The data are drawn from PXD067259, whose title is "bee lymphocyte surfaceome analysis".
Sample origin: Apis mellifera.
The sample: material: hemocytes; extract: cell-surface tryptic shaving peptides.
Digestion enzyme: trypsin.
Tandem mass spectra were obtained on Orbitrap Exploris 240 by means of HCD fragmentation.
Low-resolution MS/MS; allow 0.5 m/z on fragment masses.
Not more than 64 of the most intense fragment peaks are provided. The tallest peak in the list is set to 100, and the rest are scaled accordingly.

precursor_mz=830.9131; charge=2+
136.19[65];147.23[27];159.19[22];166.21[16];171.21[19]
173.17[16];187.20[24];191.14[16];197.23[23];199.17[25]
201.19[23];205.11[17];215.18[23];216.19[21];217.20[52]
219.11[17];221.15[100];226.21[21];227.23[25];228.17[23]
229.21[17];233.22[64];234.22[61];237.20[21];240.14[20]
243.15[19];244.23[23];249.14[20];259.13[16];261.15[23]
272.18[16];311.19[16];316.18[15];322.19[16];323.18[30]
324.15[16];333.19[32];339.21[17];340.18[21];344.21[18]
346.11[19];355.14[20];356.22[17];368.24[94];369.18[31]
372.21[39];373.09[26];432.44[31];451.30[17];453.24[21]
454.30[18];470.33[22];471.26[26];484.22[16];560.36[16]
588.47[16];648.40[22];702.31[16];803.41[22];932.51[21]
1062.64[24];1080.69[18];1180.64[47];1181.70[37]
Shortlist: {"YGFITFEDQQVVSK": 0.99}
Mods: none; Elemental formula: C77H113N17O24; Monoisotopic mass: 1659.8144 Da; Precursor mass error: -1.7 ppm; Bonds covered: 10 of 13; From protein: Ras GTPase-activating protein-binding protein 2 (551602, A0A7M7R9S3); Protein's organism: Apis mellifera; Observed mass: 1659.812 Da; Specificity: one end was not made by the enzyme
Explained peaks: y1 at 147.23, y2-NH3 at 217.20, b2 at 221.15, y2 at 234.22, y3 at 333.19, a3 at 340.18, b3 at 368.24, b3+i at 369.18, y4 at 432.44, a4 at 453.24, y5 at 560.36, y7 at 803.41, y8 at 932.51, y10 at 1180.64, y10+i at 1181.70